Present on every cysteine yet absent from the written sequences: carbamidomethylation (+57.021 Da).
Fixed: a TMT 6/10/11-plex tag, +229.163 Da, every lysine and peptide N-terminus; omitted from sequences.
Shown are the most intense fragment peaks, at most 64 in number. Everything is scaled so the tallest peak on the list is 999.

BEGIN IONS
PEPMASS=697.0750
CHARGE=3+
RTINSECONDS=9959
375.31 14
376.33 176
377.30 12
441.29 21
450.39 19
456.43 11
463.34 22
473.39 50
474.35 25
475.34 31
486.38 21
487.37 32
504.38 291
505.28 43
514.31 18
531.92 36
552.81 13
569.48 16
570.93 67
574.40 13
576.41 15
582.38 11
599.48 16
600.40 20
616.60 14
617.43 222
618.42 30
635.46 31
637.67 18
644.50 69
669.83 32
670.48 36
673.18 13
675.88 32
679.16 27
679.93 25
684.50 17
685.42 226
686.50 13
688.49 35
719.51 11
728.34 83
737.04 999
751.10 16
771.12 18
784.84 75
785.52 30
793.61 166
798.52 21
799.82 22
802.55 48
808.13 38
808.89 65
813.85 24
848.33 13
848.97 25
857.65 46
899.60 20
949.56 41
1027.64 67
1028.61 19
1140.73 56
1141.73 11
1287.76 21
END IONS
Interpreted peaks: y1 +K at 376.33, y2 +Q at 504.38, y3 +L at 617.43, y4 +A at 688.49, y5 +N at 802.55, y6 +M[Oxidation] at 949.56, y6^2+ at 475.34, y7^2+ +I at 531.92, b5 at 798.52, b6 +T at 899.60, b7 +Q at 1027.64, b8 +I at 1140.73, b8^2+ at 570.93, b9 +M[Oxidation] at 1287.76, b9^2+ at 644.50, b11^2+ +NA at 737.04, b12^2+ +L at 793.61, b13^2+ +Q at 857.65, y2-H2O at 486.38, y2-NH3 at 487.37, y4-H2O at 670.48, y5-NH3 at 785.52, b9-H2O^2+ at 635.46, b11-H2O^2+ or b11-NH3^2+ at 728.34, y1 iso1 at 377.30, y2 iso1 at 505.28, y3 iso1 at 618.42, b7 iso1 at 1028.61, b8 iso1 at 1141.73
Proposed peptides:
* LLLDNTQIM[Oxidation]NALQK, 99%
Mass error: +0.6 ppm | Bond coverage: 9 of 13 | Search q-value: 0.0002 | Species: Homo sapiens | Precursor neutral mass: 2088.203 Da

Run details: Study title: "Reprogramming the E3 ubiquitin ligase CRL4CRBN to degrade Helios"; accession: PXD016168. Biological source: Homo sapiens. The sample: run type: fraction series; strain: Jurkat; material: cells; health: T-cell acute lymphoblastic leukemia cell line; time: 4 hours; tmt channels: vehicle (DMSO) x3, ALV1 1 µM, ALV2 1 µM; fraction: 9. The peptides result from digestion with trypsin. Instrument and fragmentation method: Orbitrap Fusion Lumos, CID. The fragment scans are low resolution (about ±0.5 m/z).